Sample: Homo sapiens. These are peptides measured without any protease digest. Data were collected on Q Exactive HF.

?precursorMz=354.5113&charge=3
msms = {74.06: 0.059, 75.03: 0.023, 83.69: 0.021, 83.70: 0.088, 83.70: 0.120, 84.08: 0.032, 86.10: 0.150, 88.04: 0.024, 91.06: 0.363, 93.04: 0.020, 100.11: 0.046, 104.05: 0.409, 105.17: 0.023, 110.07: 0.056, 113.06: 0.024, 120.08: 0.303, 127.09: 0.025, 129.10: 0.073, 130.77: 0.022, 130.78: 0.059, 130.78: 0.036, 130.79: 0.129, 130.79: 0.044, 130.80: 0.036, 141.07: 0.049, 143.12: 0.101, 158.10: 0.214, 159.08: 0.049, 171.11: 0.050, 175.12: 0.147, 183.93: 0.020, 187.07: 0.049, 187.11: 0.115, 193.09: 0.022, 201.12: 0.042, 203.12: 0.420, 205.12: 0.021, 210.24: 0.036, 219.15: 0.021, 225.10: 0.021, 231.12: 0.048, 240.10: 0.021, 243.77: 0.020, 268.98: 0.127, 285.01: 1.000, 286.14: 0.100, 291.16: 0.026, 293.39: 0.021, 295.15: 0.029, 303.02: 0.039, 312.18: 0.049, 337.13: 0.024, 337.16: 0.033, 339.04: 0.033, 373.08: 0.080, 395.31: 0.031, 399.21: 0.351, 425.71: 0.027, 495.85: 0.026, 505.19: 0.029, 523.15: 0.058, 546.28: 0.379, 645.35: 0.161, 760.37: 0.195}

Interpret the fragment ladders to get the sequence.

The 3+ precursor ion, m/z 354.5113, has neutral mass 1060.512 Da.

y ladder, read from the C-terminal end, beginning with water plus a proton (19.018):
y1 175.12: +156.10 = R
y2 312.18: +137.06 = H
y3 399.21: +87.03 = S
y4 546.28: +147.07 = F
y5 645.35: +99.07 = V
y6 760.37: +115.02 = D
Final y -> MH+: 301.15 = a gap that this step does not resolve

These singly charged ions give only part of the sequence: <gap 301.15>DVFSHR.

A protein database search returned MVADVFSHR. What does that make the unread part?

MVA weighs 301.146, for the gap of 301.15.
The whole peptide comes to 1060.512 Da, against 1060.512 measured.

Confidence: very strong
Identified fragments:
a(2)	203.12
immonium M	104.05
y(4)	546.28
y(3)	399.21
immonium F	120.08
y(6)	760.37
y(5)	645.35
y(1)	175.12
int(VAD)	286.14
immonium H	110.07
y(2)	312.18
b(2)	231.12
y(2)-NH3	295.15
immonium D	88.04